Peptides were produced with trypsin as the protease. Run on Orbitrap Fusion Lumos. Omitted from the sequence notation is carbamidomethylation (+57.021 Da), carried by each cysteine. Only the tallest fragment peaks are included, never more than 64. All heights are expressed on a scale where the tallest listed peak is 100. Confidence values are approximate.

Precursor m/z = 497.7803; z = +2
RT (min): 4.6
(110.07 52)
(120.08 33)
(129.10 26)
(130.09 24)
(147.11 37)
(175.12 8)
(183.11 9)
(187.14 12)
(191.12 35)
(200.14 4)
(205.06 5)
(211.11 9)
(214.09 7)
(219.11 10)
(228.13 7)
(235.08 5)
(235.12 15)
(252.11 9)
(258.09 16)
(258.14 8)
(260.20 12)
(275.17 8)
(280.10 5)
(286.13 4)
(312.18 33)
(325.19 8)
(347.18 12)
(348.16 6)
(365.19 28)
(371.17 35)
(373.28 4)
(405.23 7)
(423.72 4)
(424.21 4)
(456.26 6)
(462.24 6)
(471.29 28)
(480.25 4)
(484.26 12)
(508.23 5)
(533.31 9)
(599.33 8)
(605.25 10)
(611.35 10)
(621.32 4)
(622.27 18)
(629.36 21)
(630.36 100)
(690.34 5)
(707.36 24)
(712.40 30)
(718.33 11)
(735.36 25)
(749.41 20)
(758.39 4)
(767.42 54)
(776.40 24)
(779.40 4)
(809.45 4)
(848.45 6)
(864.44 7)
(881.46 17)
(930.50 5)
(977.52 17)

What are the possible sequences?
LNHPCIIK - almost certain

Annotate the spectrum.
110.07 immonium H, 129.10 y1-18, 130.09 y1-17, 147.11 y1, 200.14 a2, 211.11 b2-17, 228.13 b2, 235.12 internal-HP, 252.11 internal-NH, 258.09 internal-PC, 260.20 y2, 347.18 b3-18, 348.16 b3-17, 365.19 b3, 371.17 internal-PCI, 373.28 y3, 484.26 internal-PCII, 508.23 internal-HPCI, 533.31 y4, 605.25 b5-17, 622.27 b5, 630.36 y5, 707.36 a6, 718.33 b6-17, 735.36 b6, 767.42 y6, 848.45 b7, 864.44 y7-17, 881.46 y7

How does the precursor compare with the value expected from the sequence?
The error is +3.1 ppm, given a calculated m/z of 497.7788.

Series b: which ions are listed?
b2, b3, b5, b6 and b7.

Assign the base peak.
The peak at m/z 630.36 is the ion y5, which here means the last 5 residues (PCIIK), charge 1+.

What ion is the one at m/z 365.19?
It is b3 at m/z 365.19: the first 3 residues (LNH), charge 1+.